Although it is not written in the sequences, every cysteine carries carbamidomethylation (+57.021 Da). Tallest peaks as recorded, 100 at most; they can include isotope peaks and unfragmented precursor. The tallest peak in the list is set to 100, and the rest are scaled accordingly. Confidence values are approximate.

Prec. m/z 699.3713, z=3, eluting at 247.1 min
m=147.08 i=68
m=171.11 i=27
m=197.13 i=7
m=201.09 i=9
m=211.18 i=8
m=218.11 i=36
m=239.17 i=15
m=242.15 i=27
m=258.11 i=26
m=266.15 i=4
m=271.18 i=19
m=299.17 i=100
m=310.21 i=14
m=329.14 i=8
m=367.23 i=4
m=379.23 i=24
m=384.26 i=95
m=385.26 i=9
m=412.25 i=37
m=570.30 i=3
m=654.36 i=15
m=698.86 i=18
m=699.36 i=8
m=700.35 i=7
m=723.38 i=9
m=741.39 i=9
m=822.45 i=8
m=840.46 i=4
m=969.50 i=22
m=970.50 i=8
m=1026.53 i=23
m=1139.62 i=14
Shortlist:
1) GLAGIPPAIFGASVEGLQEAAQ 90%
Formula: C94H150N24O30
Bonds covered: 6 of 21
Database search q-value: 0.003
Residues whose order the peaks leave open: G1-L2, P6-A20
Peak identities: y1 at 147.08 | b2 at 171.11 | y2-NH3 at 201.09 | y2 at 218.11 | b3 at 242.15 | QE internal at 258.11 | PPA internal at 266.15 | a4 at 271.18 | b4 at 299.17 | QEA internal at 329.14 | IPPA internal at 379.23 | a5 at 384.26 | a5 isotope at 385.26 | b5 at 412.25

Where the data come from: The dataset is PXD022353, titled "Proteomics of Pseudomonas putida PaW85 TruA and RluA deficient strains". The sample was taken from Pseudomonas putida KT2440. Sample conditions: strain: PaW85 (KT2440 isogenic); material: whole cells; genotype: rluA deletion; medium: M9 glucose + casamino acids; time: mid-log phase. Proteins were digested with trypsin. Which instrument? LTQ Orbitrap XL.